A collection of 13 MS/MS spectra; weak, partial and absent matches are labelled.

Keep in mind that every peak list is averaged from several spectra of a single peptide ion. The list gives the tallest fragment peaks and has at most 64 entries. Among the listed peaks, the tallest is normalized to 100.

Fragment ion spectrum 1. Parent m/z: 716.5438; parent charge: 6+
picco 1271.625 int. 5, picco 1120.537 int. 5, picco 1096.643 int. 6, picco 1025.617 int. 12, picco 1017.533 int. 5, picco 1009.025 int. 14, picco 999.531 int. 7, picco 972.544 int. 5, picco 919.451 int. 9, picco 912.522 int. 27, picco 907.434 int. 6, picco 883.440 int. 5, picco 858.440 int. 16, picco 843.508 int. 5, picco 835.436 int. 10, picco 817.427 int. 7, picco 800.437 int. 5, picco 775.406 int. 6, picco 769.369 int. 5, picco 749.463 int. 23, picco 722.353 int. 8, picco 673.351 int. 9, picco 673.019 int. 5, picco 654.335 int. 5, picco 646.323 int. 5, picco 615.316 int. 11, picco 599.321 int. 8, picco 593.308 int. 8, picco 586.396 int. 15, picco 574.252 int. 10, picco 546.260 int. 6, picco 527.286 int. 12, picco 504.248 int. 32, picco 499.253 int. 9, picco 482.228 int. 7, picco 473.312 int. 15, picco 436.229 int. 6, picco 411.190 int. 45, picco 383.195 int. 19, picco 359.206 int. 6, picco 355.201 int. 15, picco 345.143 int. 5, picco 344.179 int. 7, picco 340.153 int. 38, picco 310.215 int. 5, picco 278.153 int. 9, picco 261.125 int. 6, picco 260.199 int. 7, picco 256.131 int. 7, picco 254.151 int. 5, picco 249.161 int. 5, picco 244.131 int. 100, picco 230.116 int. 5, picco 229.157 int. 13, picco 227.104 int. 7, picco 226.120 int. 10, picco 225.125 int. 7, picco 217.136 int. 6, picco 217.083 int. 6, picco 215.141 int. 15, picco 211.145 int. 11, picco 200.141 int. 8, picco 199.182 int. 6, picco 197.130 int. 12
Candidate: MALVNLSAVAAPAGTMPVVLGAGWPGVLLHEAVGHGLEGDFNR
Assignment confidence: tentative
Peak assignments: 1009.03 -> y19++; 673.35 -> y19+++ M+1; 907.43 -> y8; 436.23 -> y3; 673.02 -> y19+++; 769.37 -> y14++; 1271.63 -> y12; 800.44 -> b8

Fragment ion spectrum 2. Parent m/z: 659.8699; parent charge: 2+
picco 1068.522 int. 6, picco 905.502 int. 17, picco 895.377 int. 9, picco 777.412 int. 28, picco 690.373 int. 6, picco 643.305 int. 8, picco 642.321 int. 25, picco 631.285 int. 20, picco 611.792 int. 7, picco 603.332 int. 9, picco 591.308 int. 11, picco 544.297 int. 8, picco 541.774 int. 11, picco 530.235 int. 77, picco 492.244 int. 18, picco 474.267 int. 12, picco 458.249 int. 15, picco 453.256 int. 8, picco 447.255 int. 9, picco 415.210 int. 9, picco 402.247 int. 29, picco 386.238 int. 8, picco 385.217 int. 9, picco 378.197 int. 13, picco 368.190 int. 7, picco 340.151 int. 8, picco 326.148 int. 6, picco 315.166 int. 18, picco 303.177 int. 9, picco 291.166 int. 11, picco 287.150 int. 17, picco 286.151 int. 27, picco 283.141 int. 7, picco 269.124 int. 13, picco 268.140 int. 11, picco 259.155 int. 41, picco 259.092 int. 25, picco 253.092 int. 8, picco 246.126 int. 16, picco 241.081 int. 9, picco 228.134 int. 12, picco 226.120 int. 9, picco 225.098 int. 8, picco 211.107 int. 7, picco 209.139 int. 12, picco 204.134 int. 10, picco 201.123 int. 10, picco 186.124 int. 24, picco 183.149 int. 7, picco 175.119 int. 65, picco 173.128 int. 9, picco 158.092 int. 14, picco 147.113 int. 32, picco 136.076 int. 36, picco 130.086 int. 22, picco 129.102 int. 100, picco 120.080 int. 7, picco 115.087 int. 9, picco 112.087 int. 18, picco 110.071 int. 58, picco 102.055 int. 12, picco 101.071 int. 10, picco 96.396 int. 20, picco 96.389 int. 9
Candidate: LSNVKSVVNSSGK
Assignment confidence: firm
Peak assignments: 129.10 -> y1-H2O; 147.11 -> y1; 777.41 -> y8; 186.12 -> y2-H2O; 130.09 -> y1-NH3; 492.24 -> y5; 315.17 -> b3; 287.15 -> y6-H2O++; 905.50 -> y9; 378.20 -> y4; 291.17 -> y3; 591.31 -> y6; 204.13 -> y2; 201.12 -> b2; 603.33 -> y12++; 173.13 -> a2; 453.26 -> y9++; 690.37 -> y7

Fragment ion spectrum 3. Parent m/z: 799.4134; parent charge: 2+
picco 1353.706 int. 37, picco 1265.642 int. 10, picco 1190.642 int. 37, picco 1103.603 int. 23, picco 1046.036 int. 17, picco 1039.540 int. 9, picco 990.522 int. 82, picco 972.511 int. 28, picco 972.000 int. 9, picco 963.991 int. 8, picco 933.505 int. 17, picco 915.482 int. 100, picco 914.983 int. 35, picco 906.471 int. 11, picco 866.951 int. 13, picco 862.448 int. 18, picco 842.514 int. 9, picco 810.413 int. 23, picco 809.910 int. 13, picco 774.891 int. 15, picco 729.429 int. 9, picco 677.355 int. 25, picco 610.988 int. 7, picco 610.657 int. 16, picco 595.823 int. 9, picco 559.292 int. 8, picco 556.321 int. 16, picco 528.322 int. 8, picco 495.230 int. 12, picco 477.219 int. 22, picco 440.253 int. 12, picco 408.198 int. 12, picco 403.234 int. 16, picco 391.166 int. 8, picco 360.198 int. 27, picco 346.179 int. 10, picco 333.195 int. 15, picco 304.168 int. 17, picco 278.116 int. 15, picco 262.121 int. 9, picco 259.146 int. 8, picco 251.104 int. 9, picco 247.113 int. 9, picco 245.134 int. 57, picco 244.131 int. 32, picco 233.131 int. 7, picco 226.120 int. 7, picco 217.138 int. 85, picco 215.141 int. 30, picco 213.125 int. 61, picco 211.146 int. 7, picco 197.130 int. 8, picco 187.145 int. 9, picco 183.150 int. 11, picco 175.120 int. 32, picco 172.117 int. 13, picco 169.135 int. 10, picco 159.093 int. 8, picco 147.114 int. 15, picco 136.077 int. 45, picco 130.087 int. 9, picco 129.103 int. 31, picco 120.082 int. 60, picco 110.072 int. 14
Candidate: MIYSIGAFRPEWK
Assignment confidence: firm
Peak assignments: 915.48 -> y7-H2O; 217.14 -> a2; 990.52 -> y8; 120.08 -> F immonium; 245.13 -> b2; 136.08 -> Y immonium; 1190.64 -> y10; 1353.71 -> y11; 129.10 -> y1-H2O; 972.51 -> y8-H2O; 677.36 -> y11++; 1103.60 -> y9; 477.22 -> b4-H2O; 933.51 -> y7; 147.11 -> y1; 333.20 -> y2; 495.23 -> b4; 408.20 -> b3; 1265.64 -> b11; 1039.54 -> b9; 595.82 -> y10++; 130.09 -> y1-NH3; 251.10 -> internal YS; 559.29 -> y4; 159.09 -> W immonium

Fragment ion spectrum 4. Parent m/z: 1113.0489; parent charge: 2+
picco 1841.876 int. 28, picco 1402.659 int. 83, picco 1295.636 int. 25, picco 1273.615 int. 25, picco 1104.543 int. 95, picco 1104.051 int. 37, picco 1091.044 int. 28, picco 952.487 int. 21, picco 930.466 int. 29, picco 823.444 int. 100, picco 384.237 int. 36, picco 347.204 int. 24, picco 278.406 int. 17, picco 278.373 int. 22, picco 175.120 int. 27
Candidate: LNRPNIDESQQPATNAETAR
Assignment confidence: good
Peak assignments: 823.44 -> b7; 1104.54 -> precursor-NH3++; 1402.66 -> y13; 1104.05 -> precursor-H2O++; 384.24 -> b3; 930.47 -> y9; 1841.88 -> y17; 175.12 -> y1; 1273.62 -> y12; 1295.64 -> b11; 347.20 -> y3; 952.49 -> b8

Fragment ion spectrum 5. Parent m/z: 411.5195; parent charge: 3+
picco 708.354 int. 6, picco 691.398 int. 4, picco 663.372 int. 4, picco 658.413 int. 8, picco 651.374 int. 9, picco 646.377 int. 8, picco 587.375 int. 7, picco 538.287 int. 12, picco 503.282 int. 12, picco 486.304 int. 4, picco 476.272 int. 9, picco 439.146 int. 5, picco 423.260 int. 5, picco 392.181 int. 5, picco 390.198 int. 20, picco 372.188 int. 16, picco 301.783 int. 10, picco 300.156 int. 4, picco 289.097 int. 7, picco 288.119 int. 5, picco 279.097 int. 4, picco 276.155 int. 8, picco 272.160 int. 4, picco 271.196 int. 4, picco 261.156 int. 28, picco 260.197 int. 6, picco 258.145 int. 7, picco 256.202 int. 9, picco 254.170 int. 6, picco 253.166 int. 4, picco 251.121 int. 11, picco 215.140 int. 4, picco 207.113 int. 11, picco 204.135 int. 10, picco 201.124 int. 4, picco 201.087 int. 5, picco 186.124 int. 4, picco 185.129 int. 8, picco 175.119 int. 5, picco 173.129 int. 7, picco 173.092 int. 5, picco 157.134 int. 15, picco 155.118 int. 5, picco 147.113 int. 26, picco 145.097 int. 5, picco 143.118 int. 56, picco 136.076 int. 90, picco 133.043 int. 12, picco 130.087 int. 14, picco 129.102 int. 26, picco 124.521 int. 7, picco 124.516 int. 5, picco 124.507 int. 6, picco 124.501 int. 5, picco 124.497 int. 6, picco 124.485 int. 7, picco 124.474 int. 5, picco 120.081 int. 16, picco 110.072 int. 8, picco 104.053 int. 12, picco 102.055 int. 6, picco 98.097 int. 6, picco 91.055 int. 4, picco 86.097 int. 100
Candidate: MFC[Carbamidomethyl]AGYLEGGK
Assignment confidence: firm
Peak assignments: 86.10 -> L/I immonium; 136.08 -> Y immonium; 261.16 -> y3; 129.10 -> y1-H2O; 147.11 -> y1; 390.20 -> y4; 372.19 -> y4-H2O; 120.08 -> F immonium; 130.09 -> y1-NH3; 133.04 -> C(cam) immonium; 503.28 -> y5; 104.05 -> M immonium; 251.12 -> a2; 204.14 -> y2; 289.10 -> internal C[Carbamidomethyl]AG; 102.06 -> E immonium; 439.15 -> b3; 300.16 -> internal LEG; 186.12 -> y2-H2O

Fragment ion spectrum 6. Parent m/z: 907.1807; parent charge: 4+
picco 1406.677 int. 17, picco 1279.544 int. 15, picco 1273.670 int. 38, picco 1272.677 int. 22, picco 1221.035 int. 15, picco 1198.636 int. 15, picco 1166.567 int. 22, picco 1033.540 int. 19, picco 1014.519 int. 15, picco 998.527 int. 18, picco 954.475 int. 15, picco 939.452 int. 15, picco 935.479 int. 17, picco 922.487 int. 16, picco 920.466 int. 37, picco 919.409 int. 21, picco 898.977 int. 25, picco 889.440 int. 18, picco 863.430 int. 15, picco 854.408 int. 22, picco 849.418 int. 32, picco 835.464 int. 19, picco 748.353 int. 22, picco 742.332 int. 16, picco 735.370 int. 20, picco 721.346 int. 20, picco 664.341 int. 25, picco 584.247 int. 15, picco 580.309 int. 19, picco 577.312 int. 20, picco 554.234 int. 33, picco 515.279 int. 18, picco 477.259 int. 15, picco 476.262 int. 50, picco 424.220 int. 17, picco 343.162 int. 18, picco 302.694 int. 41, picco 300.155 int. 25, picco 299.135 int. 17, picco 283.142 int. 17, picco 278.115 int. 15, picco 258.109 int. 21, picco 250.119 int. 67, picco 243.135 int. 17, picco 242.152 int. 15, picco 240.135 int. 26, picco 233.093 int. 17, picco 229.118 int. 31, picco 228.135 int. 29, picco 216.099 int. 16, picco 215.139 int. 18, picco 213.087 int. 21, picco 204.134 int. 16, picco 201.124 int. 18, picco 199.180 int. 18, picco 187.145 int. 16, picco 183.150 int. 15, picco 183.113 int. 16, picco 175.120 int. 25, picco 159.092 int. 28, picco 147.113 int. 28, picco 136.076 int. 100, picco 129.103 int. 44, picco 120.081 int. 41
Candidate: M[Oxidation]DHAIYTAMGAASQTLN[Deamidated]QQAVTASNLANASTPGFR
Assignment confidence: fair
Lower-ranked matches: M[Oxidation]DHAIYTAMGAASQTLNQQAVTASN[Deamidated]LANASTPGFR (speculative)
The site of the modification is ambiguous.
Peak assignments (best match): 136.08 -> Y immonium; 476.26 -> y4; 120.08 -> F immonium; 920.47 -> y9; 554.23 -> b10++; 849.42 -> y8; 175.12 -> y1; 664.34 -> y6; 919.41 -> b8; 577.31 -> y5; 735.37 -> y7; 1033.54 -> y10; 343.16 -> internal STPG; 1406.68 -> y14; 584.25 -> b5; 477.26 -> y4 M+1

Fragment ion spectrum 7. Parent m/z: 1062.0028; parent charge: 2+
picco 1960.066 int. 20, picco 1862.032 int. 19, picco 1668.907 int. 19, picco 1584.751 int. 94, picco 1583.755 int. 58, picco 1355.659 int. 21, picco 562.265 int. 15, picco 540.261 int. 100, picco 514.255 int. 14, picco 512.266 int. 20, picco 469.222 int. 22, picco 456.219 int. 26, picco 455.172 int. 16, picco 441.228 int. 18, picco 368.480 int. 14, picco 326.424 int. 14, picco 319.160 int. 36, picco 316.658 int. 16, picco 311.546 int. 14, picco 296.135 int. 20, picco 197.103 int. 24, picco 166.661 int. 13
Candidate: LMSHAPMGMAGHVTFVHN[Deamidated]GK
Assignment confidence: good
Peak assignments: 540.26 -> b5; 1584.75 -> y15 M+1; 1583.76 -> y15; 319.16 -> y3; 456.22 -> y4; 469.22 -> b4; 1355.66 -> y13; 512.27 -> a5; 296.14 -> internal SHA; 441.23 -> a4

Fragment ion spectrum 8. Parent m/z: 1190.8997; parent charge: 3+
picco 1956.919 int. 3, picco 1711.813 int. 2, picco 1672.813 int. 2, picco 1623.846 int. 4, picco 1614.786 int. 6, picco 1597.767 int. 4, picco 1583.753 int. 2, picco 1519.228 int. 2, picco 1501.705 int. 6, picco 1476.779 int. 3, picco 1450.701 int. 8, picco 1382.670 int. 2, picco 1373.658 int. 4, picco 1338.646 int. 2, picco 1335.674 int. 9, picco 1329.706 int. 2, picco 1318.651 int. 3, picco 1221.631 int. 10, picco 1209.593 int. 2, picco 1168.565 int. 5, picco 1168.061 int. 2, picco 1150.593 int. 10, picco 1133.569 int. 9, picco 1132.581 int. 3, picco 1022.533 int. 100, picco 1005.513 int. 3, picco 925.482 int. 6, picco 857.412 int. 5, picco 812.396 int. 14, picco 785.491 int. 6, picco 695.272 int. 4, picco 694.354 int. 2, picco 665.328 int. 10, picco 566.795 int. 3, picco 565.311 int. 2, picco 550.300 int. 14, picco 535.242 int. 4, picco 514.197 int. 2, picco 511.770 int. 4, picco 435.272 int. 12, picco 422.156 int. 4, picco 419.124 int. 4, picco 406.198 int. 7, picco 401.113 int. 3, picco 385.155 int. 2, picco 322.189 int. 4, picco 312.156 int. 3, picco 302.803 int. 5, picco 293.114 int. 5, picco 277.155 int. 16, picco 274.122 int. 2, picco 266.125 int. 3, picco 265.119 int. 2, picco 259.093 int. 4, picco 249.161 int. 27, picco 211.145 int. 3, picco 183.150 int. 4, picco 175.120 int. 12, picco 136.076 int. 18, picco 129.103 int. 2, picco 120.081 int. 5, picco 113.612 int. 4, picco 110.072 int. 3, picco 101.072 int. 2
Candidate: LYEEC[Carbamidomethyl]IESLVHQIGSTNFDNAQPLFDDLFR
Assignment confidence: firm
Peak assignments: 1022.53 -> y8; 249.16 -> a2; 136.08 -> Y immonium; 277.16 -> b2; 550.30 -> y4; 812.40 -> y6; 435.27 -> y3; 175.12 -> y1; 1150.59 -> y9; 665.33 -> y5; 1221.63 -> y10; 1335.67 -> y11; 1133.57 -> y9-NH3; 1450.70 -> y12; 406.20 -> b3; 1614.79 -> b13; 1501.71 -> b12; 925.48 -> y7; 293.11 -> internal YE; 1168.57 -> y20++ M+1; 120.08 -> F immonium; 422.16 -> internal YEE; 511.77 -> y8++; 183.15 -> internal PL-CO; 419.12 -> internal EEC[Carbamidomethyl]; 259.09 -> internal EE; 1597.77 -> y13; 535.24 -> b4; 695.27 -> b5; 322.19 -> y2; 1132.58 -> y9-H2O; 1956.92 -> y17; 401.11 -> internal EEC[Carbamidomethyl]-H2O; 266.13 -> internal HQ; 110.07 -> H immonium; 1318.65 -> y11-NH3; 566.80 -> y9-H2O++; 1005.51 -> y8-NH3; 211.15 -> internal PL; 274.12 -> internal C[Carbamidomethyl]I; 1711.81 -> y14; 1168.06 -> y20++; 101.07 -> Q immonium; 265.12 -> internal YE-CO

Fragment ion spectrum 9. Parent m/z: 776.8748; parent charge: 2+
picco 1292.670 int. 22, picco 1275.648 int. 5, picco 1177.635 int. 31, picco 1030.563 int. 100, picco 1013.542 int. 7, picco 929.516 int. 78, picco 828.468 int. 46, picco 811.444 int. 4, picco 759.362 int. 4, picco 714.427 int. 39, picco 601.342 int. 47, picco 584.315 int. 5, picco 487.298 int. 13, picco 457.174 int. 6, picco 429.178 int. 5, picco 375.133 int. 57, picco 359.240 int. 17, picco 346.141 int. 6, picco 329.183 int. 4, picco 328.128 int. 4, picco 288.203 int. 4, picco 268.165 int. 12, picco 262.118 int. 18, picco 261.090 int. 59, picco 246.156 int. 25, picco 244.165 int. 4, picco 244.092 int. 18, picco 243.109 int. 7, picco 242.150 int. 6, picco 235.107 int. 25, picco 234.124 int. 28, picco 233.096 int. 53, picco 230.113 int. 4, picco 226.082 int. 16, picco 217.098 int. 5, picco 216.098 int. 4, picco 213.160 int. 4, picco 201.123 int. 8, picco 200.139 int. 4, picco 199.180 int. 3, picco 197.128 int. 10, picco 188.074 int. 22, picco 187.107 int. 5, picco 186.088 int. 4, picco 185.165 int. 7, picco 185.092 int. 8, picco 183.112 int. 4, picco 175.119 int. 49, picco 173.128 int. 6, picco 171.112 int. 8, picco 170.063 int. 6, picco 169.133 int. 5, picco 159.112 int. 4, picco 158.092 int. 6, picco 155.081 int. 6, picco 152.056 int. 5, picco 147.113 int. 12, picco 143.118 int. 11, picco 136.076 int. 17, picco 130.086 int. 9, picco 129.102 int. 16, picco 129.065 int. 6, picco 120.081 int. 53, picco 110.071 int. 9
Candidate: MEN[Deamidated]FTTNLNQLAR
Assignment confidence: firm
Peak assignments: 1030.56 -> y9; 929.52 -> y8; 261.09 -> b2; 233.10 -> a2; 120.08 -> F immonium; 175.12 -> y1; 601.34 -> y5; 828.47 -> y7; 714.43 -> y6; 1177.64 -> y10; 246.16 -> y2; 1292.67 -> y11; 359.24 -> y3; 487.30 -> y4; 1013.54 -> y9-NH3; 243.11 -> internal NQ; 158.09 -> y1-NH3; 242.15 -> internal QL; 584.32 -> y5-NH3; 216.10 -> internal TN; 329.18 -> internal TNL; 811.44 -> y7-NH3

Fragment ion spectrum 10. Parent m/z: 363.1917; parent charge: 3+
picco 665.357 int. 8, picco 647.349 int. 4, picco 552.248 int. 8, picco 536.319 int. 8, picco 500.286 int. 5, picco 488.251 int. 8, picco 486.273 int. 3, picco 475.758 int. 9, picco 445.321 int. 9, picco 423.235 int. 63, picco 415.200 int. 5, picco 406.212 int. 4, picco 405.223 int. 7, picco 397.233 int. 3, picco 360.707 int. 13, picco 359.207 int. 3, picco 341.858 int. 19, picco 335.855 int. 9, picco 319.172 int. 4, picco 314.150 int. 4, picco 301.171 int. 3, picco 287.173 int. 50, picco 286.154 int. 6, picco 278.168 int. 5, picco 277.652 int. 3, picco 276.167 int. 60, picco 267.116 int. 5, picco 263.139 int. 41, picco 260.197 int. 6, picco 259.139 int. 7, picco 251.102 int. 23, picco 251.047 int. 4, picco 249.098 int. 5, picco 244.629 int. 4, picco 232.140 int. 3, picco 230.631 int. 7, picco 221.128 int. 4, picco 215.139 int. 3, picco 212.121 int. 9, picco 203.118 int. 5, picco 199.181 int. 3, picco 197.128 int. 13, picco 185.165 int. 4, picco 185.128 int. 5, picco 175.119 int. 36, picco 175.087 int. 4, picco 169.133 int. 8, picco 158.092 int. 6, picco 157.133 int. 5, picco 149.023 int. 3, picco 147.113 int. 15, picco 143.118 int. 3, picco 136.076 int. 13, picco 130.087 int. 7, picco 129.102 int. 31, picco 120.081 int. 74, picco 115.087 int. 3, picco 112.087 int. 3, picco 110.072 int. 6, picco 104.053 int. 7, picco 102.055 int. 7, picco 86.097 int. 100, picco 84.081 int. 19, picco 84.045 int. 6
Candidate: M[Oxidation]FKEIFTR
Assignment confidence: firm
Peak assignments: 86.10 -> L/I immonium; 120.08 -> F immonium; 423.24 -> y3; 276.17 -> y2; 175.12 -> y1; 341.86 -> precursor-CH4SO+++; 84.08 -> K-NH3 immonium; 212.12 -> y3++; 536.32 -> y4; 488.25 -> b4-CH4SO; 552.25 -> b4; 102.06 -> E immonium; 405.22 -> y3-H2O; 104.05 -> M immonium; 259.14 -> y2-NH3; 158.09 -> y1-NH3; 84.05 -> E-H2O immonium; 267.12 -> a2; 203.12 -> y3-H2O++; 647.35 -> y5-H2O; 406.21 -> y3-NH3; 112.09 -> R-NH3 immonium; 397.23 -> y6++; 359.21 -> b3-CH4SO

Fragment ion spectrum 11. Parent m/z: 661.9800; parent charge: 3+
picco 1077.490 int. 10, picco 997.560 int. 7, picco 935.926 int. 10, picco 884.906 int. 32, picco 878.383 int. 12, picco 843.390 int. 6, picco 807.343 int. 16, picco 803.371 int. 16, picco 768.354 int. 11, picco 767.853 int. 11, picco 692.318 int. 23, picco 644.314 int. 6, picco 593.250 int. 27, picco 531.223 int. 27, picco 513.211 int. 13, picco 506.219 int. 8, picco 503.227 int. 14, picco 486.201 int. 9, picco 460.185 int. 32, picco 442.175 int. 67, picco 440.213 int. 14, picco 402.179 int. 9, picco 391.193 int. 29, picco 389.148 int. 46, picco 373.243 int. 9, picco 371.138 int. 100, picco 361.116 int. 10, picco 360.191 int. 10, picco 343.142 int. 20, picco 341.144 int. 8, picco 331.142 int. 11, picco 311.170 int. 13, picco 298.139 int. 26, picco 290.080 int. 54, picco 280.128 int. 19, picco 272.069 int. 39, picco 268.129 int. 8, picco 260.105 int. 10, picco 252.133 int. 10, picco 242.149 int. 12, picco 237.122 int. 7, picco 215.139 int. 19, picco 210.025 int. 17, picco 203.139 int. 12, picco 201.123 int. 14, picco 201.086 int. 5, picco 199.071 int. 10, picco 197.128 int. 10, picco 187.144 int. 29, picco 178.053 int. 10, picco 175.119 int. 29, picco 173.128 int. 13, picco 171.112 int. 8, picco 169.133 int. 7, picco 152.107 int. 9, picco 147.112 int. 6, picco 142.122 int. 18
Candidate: LTYAGN[Deamidated]RESLADVSDSER
Assignment confidence: firm
Peak assignments: 175.12 -> y1; 187.14 -> a2; 391.19 -> y3; 593.25 -> y5; 692.32 -> y6; 215.14 -> b2; 807.34 -> y7; 878.38 -> y8; 768.35 -> y14++; 197.13 -> b2-H2O; 935.93 -> y17++; 360.19 -> b3-H2O; 506.22 -> y4

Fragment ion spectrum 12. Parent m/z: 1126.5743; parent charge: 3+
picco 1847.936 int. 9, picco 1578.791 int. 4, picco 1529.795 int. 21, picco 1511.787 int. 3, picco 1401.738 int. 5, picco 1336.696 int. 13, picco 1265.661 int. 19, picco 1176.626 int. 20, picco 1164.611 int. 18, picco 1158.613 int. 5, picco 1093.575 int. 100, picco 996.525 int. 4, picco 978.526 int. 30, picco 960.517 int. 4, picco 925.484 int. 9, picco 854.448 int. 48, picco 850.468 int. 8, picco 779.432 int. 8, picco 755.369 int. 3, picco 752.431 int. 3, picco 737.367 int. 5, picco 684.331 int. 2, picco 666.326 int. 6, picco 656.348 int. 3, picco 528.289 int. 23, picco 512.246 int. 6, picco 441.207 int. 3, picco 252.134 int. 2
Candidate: LPEPATGIAQPTPQQPATGN[Deamidated]AATAPAAPTQPAANR
Assignment confidence: good
Peak assignments: 1093.58 -> y11; 854.45 -> y8; 978.53 -> b10; 528.29 -> y5; 1529.80 -> b15; 1176.63 -> b12; 1265.66 -> y13; 1164.61 -> y12; 1336.70 -> y14; 925.48 -> y9; 850.47 -> b9; 779.43 -> b8; 1158.61 -> b12-H2O; 1401.74 -> b14; 996.53 -> y10; 960.52 -> b10-H2O; 1511.79 -> b15-H2O; 656.35 -> y6

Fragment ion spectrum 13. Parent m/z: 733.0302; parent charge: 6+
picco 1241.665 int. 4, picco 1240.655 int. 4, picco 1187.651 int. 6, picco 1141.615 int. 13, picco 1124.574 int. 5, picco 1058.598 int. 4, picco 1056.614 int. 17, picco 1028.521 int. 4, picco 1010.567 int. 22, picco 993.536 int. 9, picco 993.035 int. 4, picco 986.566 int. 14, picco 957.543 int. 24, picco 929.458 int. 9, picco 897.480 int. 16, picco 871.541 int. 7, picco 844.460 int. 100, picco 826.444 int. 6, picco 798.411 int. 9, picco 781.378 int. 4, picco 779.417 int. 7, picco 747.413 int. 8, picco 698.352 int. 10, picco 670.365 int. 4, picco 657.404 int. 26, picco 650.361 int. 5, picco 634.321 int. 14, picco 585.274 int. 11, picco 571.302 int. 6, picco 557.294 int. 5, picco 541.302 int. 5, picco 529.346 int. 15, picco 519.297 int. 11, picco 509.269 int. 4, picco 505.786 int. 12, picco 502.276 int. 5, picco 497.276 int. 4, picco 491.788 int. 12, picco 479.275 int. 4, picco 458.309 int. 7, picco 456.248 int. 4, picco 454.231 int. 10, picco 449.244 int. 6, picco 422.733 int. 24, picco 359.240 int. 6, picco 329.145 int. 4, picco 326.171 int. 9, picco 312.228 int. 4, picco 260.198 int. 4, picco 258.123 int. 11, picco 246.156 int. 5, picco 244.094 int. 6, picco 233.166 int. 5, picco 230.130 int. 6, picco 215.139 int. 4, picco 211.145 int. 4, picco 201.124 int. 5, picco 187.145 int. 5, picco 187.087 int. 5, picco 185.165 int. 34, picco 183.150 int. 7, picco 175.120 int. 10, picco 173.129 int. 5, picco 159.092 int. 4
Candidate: LTN[Deamidated]AN[Deamidated]VVDDVIDFM[Oxidation]LGRFRAWYQDEGYTVDTIQAVLAR
Assignment confidence: tentative
Peak assignments: 657.40 -> y6; 529.35 -> y5; 986.57 -> y9; 175.12 -> y1; 871.54 -> y8; 458.31 -> y4; 359.24 -> y3; 246.16 -> y2; 187.15 -> a2; 159.09 -> W immonium; 215.14 -> b2

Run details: This sample is of Escherichia coli origin. The spectra were recorded with HCD fragmentation.